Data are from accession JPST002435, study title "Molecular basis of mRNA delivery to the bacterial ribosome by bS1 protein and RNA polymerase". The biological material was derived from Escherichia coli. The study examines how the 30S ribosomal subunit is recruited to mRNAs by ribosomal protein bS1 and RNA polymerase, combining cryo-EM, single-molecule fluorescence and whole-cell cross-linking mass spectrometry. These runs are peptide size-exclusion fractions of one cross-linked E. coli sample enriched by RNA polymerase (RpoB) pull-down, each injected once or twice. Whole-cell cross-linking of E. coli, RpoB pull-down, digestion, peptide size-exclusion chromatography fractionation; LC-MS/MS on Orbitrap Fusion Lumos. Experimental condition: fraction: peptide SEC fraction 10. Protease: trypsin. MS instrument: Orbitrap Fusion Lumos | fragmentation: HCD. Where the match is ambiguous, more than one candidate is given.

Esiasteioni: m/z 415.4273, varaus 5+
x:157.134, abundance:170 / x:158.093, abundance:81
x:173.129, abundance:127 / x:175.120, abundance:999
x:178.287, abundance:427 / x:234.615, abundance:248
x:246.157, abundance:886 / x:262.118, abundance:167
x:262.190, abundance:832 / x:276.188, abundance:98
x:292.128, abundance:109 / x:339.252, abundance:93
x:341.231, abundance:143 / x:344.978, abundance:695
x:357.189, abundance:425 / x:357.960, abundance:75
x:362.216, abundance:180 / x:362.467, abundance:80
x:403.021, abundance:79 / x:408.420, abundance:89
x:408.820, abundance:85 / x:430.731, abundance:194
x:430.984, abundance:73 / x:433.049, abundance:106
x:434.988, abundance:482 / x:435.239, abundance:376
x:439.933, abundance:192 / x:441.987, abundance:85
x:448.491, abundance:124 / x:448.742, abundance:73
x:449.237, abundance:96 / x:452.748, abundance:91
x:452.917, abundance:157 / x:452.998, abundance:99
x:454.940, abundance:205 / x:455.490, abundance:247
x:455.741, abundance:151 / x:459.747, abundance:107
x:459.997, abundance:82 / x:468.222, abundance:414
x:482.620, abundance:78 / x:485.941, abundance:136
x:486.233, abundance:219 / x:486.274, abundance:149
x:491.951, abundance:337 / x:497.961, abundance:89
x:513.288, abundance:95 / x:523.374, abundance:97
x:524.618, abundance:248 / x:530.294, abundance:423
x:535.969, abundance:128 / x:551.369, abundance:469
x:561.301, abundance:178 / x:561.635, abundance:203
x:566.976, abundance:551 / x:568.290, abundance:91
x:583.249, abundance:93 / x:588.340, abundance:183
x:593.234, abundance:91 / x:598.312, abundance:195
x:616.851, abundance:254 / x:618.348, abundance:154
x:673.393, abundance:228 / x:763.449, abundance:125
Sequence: ALRPLPDKFHGLQDQE[Dehydrated]AR, tentative; ALRPLPDKFHGLQD[Dehydrated]QEAR, speculative
The site of the modification is ambiguous.
Taxon: Escherichia coli | Neutral mass: 2072.100 Da
Peak identities (top candidate): 157.13 [a2+]; 158.09 [y1-NH3+]; 175.12 [y1+]; 234.62 [y4-NH3++]; 246.16 [y2+]; 276.19 [b5++]; 292.13 [y5-NH3++]; 341.23 [b3+]; 357.19 [y3+]; 468.22 [y4-NH3+]; 491.95 [b13+++]; 523.37 [a5+]; 530.29 [b14+++]; 551.37 [b5+]; 583.25 [y5-NH3+]; 588.34 [b10++]; 616.85 [b11++]; 673.39 [b12++]; 763.45 [b7+]